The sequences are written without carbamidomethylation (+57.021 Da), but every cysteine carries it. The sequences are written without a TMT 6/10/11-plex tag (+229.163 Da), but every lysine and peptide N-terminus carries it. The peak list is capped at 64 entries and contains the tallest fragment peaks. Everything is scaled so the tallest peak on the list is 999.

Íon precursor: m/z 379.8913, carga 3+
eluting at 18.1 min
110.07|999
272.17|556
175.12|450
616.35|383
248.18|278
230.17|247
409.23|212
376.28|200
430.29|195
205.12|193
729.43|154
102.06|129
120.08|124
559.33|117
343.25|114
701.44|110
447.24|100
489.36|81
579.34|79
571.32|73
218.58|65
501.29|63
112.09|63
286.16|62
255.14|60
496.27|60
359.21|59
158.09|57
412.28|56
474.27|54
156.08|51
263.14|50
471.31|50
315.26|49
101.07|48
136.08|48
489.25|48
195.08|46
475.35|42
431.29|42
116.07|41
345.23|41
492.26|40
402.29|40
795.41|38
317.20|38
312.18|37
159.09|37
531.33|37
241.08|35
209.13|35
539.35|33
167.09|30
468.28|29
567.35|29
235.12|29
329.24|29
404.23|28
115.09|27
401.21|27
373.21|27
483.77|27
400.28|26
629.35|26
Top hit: ISEGLHPR (0.99)
Modifications: only the fixed ones; Calculated monoisotopic mass: 1136.6505 Da; Precursor mass error: +1.4 ppm; Matched intensity: 63%; Backbone bonds with an ion: 6 of 7; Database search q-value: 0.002; Neutral mass: 1136.652 Da; Peptide ends: one end was not made by the enzyme
Ions assigned: 102.06 -> immonium E | 110.07 -> immonium H | 112.09 -> immonium R-NH3 | 158.09 -> y1-NH3 | 175.12 -> y1 | 205.12 -> y3(2+) | 230.17 -> cleaved tag | 235.12 -> internal-HP | 255.14 -> y2-NH3 | 272.17 -> y2 | 315.26 -> a1 | 343.25 -> b1 | 402.29 -> a2 | 409.23 -> y3 | 412.28 -> b2-H2O | 531.33 -> a3 | 559.33 -> b3 | 579.34 -> y5 | 616.35 -> b4 | 701.44 -> a5 | 729.43 -> b5 | 795.41 -> y7

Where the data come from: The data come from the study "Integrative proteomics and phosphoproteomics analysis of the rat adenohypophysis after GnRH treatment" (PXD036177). The origin of the sample is Rattus norvegicus. Sample conditions: material: adenohypophysis; multiplexed conditions: negative control and GnRH (gonadorelin) treated. Digestion of the proteins employed trypsin. Instrument: Q Exactive HF, HCD.